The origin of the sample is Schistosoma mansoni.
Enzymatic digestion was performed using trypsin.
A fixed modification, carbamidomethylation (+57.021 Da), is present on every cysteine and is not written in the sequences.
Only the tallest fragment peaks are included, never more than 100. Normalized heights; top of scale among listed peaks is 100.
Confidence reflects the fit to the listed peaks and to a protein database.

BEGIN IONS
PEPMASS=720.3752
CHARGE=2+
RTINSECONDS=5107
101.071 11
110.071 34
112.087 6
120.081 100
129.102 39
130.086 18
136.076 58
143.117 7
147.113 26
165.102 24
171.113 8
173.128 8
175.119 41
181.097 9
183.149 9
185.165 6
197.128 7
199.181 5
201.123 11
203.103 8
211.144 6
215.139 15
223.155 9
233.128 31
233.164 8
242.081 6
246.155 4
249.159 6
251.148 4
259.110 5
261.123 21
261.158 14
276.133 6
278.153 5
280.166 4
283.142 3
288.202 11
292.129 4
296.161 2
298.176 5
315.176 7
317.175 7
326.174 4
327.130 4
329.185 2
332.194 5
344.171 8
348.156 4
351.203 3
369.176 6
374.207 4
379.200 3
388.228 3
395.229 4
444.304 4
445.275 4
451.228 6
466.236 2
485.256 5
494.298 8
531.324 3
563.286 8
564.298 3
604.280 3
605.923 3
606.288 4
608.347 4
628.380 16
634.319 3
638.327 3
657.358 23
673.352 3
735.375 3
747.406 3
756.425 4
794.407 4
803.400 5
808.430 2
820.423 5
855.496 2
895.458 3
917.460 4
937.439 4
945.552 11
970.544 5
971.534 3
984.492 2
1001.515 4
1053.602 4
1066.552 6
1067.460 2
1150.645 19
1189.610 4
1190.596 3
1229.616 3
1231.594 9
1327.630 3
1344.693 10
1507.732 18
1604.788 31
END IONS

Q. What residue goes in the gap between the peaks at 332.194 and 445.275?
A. The gap comes to 113.081. The residue that fits is leucine or isoleucine (L/I), residue mass 113.084.

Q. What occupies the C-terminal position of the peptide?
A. Lysine [K].

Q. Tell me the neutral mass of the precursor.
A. Evaluating 2 × (m/z − 1.00728) gives 1438.736 Da.

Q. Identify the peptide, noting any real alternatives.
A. IPYSNASVYLANK (0.90)

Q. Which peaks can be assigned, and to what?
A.
mz,ion
147.113,y1
261.158,y2
332.194,y3
445.275,y4
1066.552,y10
1229.616,y11
211.144,b2
374.207,b3
129.102,y1-H2O
130.086,y1-NH3
183.149,a2
136.076,immonium Y

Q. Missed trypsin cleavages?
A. Zero.

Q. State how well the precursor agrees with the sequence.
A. The theoretical value, m/z 720.3801, yields a relative error of -6.8 ppm.

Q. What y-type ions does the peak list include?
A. y1, y2, y3, y4, y10 and y11.